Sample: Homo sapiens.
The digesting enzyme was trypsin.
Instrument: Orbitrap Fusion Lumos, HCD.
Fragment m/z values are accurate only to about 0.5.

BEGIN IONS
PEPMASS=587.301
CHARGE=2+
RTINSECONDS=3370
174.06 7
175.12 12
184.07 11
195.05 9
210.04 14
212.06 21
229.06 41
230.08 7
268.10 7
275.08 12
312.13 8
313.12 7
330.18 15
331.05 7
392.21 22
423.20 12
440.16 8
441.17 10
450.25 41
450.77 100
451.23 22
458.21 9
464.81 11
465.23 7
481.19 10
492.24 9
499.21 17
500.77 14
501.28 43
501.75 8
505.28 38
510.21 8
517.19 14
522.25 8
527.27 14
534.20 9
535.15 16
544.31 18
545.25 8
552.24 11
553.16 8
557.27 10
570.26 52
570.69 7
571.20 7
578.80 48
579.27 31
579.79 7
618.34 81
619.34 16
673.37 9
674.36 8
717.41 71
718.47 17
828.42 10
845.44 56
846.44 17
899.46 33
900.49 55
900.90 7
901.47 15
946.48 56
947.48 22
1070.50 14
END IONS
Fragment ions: 174.06 b1 | 175.12 y1 | 275.08 b2 | 450.25 y7^2 | 527.27 y4-17 | 544.31 y4 | 545.25 y4 M+1 | 579.27 precursor-17^2 | 673.37 y5 | 899.46 y7
Interpretation: (+42.01)-MTPEELQKR (fairly high)
Explained intensity: 14%
Bond coverage: 5 of 8
Protein: Small nuclear ribonucleoprotein Sm D2 (SNRPD2, P62316)
Position in protein: 11-19
Species: Homo sapiens
Order taken from the database: P3-E4, L6-K8